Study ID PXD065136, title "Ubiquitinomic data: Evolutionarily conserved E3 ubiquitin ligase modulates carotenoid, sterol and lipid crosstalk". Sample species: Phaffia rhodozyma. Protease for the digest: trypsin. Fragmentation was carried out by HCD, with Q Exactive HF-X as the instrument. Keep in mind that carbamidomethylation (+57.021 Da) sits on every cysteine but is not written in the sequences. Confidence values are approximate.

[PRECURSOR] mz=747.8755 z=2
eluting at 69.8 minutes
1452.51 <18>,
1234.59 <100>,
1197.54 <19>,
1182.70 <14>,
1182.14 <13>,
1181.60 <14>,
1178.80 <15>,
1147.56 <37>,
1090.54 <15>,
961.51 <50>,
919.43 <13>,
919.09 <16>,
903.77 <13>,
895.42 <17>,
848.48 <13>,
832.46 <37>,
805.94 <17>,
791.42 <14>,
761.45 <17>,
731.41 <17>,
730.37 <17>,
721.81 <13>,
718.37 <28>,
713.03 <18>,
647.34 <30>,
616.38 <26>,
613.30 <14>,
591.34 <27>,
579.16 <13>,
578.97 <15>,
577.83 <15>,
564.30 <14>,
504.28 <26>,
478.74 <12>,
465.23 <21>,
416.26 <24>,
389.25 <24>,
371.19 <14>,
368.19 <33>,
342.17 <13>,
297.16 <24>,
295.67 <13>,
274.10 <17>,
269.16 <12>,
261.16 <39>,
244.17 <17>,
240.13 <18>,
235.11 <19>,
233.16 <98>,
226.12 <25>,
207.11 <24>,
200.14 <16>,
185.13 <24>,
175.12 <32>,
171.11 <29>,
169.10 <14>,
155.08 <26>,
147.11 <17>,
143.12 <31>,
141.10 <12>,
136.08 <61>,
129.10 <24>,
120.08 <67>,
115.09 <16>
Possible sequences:
  IFSGEETDSILQR (prob. 99%)
Elemental formula: C64H103N17O24 | Precursor error: +0.2 ppm | Matched intensity: 33% | Backbone bonds with an ion: 8 of 12 | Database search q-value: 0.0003 | Protein's organism: Phaffia rhodozyma | Precursor neutral mass: 1493.736 Da
Peaks accounted for: 175.12 y1 | 416.26 y3 | 616.38 y5 | 731.41 y6 | 832.46 y7 | 1090.54 y9 | 1147.56 y10 | 1234.59 y11 | 261.16 b2 | 233.16 a2 | 274.10 internal SGE | 120.08 imm(F)